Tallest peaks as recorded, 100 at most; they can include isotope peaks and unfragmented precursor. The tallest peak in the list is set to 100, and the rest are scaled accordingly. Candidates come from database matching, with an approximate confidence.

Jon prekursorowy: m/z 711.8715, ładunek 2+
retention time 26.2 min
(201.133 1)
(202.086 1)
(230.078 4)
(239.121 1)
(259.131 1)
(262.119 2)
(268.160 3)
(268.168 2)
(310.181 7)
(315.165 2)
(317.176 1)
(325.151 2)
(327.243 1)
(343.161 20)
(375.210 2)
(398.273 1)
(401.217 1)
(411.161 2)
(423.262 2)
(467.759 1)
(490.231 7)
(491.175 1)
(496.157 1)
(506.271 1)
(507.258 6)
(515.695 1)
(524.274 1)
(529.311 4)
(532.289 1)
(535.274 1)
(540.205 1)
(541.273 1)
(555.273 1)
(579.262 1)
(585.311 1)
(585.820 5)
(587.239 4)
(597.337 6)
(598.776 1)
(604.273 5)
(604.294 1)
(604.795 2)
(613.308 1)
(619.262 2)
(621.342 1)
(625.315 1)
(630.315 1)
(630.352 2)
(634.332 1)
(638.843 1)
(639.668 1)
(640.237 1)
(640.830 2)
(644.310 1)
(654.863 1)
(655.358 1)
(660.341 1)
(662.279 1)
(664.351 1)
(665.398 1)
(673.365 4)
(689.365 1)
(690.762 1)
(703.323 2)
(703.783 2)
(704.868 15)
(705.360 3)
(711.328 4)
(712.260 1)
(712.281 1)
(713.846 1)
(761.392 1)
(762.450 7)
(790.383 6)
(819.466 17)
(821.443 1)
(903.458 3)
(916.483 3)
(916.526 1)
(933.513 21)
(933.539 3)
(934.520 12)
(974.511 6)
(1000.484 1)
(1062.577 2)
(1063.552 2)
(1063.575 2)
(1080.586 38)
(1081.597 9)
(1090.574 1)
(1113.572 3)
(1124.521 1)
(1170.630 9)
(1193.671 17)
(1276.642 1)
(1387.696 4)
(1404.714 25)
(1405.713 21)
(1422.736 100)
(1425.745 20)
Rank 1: NDIFNGPGK[+57.0215]IYK, likely
Observed mass: 1421.728 Da
Assigned peaks: 202.086 a2; 230.078 b2; 310.181 y2; 315.165 a3; 325.151 b3-H2O; 343.161 b3; 423.262 y3; 490.231 b4; 532.289 y9-NH3++; 587.239 b5-NH3; 597.337 y10++; 604.273 b5; 630.315 b11-NH3++; 665.398 y5; 762.450 y6; 819.466 y7; 916.483 y8-NH3; 933.513 y8; 934.520 y8 isotope; 1000.484 b9; 1063.552 y9-NH3; 1080.586 y9; 1081.597 y9 isotope; 1113.572 b10; 1193.671 y10; 1276.642 b11; 1422.736 prec

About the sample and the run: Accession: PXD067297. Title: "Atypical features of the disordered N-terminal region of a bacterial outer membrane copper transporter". Source organism: Caulobacter vibrioides NA1000. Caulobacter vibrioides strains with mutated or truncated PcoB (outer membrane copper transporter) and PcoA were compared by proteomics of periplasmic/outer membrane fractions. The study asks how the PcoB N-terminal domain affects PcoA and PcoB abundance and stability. Sample details: strain: NA1000; medium: PYE. Protease used: trypsin. Instrument = timsTOF Pro.